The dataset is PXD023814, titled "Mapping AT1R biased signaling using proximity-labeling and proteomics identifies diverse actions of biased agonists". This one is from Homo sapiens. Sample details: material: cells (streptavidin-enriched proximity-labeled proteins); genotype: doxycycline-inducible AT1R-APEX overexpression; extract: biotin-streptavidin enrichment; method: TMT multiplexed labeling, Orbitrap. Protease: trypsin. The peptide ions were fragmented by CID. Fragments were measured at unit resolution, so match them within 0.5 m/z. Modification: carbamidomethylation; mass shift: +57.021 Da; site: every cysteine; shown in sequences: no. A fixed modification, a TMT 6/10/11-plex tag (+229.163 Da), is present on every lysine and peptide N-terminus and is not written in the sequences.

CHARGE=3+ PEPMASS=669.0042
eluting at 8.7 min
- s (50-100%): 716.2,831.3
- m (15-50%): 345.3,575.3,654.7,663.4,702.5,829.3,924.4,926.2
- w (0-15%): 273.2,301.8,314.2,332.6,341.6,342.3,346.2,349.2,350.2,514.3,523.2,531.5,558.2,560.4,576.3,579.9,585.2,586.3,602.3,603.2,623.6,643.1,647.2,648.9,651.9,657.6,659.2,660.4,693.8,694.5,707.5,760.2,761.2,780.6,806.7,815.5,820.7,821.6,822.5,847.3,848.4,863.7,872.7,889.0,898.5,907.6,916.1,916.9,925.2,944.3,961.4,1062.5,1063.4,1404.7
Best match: DTRPPFTNSGQPESSR [99%]
Molecular formula: C81[13C]4H134N25[15N]O30; Theoretical neutral mass: 2003.9864 Da; Error: +2.2 ppm; Intensity explained: 63%; Source protein: NHS-like protein 1 (NHSL1, Q5SYE7); Protein positions: 1037-1052; Measured neutral mass: 2003.991 Da; Residues the ladder does not order: P4-F6, P12-E13
Fragment matches: [(831.3, "y15++"), (716.2, "b11++"), (829.3, "b13++"), (702.5, "y13++"), (663.4, "parent-H2O+++"), (345.3, "b1"), (575.3, "y5"), (349.2, "y3"), (585.2, "b3-NH3"), (651.9, "b10++"), (872.7, "b14++"), (847.3, "y8"), (623.6, "b9++"), (916.1, "b15++"), (579.9, "b8++"), (576.3, "y5 iso1"), (602.3, "b3"), (586.3, "b3-NH3 iso1"), (961.4, "y9"), (848.4, "y8 iso1"), (301.8, "b3++"), (1062.5, "y10"), (780.6, "y14++")]